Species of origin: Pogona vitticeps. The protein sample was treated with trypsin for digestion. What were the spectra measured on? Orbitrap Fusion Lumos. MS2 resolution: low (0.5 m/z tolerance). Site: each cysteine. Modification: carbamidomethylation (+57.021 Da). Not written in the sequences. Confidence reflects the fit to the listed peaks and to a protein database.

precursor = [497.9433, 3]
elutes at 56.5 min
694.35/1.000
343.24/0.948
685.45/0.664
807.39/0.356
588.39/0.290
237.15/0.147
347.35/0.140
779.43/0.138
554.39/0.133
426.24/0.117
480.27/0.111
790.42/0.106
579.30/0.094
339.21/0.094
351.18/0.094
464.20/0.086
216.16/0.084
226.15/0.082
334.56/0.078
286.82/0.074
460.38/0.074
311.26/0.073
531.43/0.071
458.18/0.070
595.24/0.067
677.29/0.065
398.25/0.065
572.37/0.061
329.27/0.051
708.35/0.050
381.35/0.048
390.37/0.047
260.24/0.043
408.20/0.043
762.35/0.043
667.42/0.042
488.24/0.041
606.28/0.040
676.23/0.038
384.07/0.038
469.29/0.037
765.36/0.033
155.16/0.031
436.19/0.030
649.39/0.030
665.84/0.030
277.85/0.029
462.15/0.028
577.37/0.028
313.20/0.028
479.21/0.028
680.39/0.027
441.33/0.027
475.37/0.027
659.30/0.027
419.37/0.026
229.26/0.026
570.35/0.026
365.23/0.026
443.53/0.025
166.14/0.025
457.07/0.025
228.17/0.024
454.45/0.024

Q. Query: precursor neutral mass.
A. 1490.808 Da, from (m/z − 1.00728) × 3.

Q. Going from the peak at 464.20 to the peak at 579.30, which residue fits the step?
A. With a residue mass of 115.03, aspartate (D) matches the gap of 115.10.

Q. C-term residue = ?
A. Lysine, K.

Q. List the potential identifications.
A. NFTTDDLLVRIGK (0.99)

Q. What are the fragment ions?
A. 237.15 = y4 2+ | 572.37 = y5 +V | 685.45 = y6 +L | 343.24 = y6 2+ | 464.20 = b4 | 579.30 = b5 +D | 694.35 = b6 +D | 807.39 = b7 +L | 588.39 = b10 2+ +LVR | 554.39 = y5-H2O | 779.43 = a7

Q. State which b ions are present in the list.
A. b4, b5, b6, b7 and b10.

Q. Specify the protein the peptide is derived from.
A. Prothrombin (F2, A0A6J0U649), residues 414 to 426.

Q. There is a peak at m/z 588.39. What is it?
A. mz=588.39; ion=b10 2+; description=the first 10 residues (NFTTDDLLVR), charge 2+